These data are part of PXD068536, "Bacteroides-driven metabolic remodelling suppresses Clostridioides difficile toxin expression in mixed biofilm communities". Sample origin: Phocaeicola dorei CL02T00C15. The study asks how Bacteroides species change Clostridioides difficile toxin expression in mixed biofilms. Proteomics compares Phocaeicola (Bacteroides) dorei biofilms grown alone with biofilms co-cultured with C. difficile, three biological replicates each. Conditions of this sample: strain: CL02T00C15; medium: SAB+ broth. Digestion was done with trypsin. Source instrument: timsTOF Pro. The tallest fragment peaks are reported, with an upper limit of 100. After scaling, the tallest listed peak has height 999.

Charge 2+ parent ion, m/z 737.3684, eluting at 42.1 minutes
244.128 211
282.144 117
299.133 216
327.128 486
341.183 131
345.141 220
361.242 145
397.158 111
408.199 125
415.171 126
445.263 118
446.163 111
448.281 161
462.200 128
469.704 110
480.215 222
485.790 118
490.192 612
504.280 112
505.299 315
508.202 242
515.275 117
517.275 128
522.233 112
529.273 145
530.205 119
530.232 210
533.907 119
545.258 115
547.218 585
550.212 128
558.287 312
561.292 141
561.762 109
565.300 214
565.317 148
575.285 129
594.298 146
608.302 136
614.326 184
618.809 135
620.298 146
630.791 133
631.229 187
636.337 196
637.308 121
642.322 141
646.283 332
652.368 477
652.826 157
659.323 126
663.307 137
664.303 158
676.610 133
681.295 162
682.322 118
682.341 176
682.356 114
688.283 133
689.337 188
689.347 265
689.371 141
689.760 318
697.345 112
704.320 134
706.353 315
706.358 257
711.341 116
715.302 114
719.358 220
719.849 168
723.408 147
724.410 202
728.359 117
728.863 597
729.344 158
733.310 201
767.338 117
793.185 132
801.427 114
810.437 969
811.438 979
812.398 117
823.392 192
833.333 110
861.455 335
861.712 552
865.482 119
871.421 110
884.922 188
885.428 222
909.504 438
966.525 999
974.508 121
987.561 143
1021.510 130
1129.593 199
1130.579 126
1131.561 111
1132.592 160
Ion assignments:
- 361.242: y3+
- 448.281: y4+
- 505.299: y5+
- 652.368: y6+
- 723.408: y7+
- 810.437: y8+
- 909.504: y9+
- 966.525: y10+
- 1129.593: y11+
- 565.300: y11++
- 345.141: b4+
- 508.202: b5+
- 664.303: b7+
- 327.128: b4-H2O+
- 490.192: b5-H2O+
- 547.218: b6-H2O+
- 646.283: b7-H2O+
- 733.310: b8-H2O+
- 728.359: parent-H2O++
- 728.863: parent-NH3++
- 244.128: internal GVS
- 811.438: y8+ iso1
Best hit: EGGTYGVSAFGSLTK (prob. 0.99)
Modified residues: none | Chemical formula: C65H100N16O23 | Theoretical neutral mass: 1472.7147 Da | Precursor mass error: +5.1 ppm | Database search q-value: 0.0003 | Observed mass: 1472.722 Da | Residues the ladder does not order: E1-T4, L13-K15